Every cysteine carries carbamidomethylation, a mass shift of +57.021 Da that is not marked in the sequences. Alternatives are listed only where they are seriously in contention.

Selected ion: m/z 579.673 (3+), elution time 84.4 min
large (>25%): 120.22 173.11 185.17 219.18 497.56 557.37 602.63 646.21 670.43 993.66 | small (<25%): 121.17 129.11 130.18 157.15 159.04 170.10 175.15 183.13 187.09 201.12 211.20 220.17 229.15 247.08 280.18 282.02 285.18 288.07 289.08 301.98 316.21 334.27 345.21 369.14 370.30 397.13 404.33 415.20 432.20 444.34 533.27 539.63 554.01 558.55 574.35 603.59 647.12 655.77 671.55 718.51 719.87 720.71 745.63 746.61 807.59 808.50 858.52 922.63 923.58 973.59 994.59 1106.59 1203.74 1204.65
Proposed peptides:
1. FVSLSPIADHIIVVAR (confident)
Mods: none | Monoisotopic mass: 1735.9985 Da | Explained intensity: 58% | Bond coverage: 13 of 15 | From protein: Acyl-[acyl-carrier-protein] dehydrogenase MbtN (mbtN, I7FZF6) | Organism: Mycolicibacterium smegmatis | Measured neutral mass: 1735.997 Da | Residues whose order the peaks leave open: F1-V2, V14-A15
Ions assigned: a(2) = 219.18, y(12) 2+ = 646.21, y(11) 2+ = 602.63, F immonium = 120.22, y(3) 2+ = 173.11, y(9) 2+ = 497.56, y(9) = 993.66, y(5) = 557.37, y(6) = 670.43, y(7) = 807.59, b(2) = 247.08, y(1) = 175.15, y(8) = 922.63, y(10) 2+ = 554.01, y(7) iso1 = 808.50, y(9) iso1 = 994.59, y(4) = 444.34, y(8) iso1 = 923.58, b(3)-H2O or b(6) 2+ = 316.21, b(3) = 334.27, y(11) = 1203.74, b(2)-H2O or y(2)-NH3 = 229.15, y(3) = 345.21, y(6) iso1 = 671.55, y(10) = 1106.59, y(1)-H2O = 157.15, y(7) 2+ = 404.33

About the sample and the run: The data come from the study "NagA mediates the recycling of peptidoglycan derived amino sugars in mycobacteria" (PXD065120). Source species: Mycolicibacterium smegmatis. Sample conditions: material: whole cells; medium: Middlebrook 7H9; time: mid-exponential phase (OD600 0.8); genotype: nagA deletion mutant. Protease for the digest: trypsin. Spectrometer: Orbitrap Fusion. The fragment scans are low resolution (about ±0.5 m/z).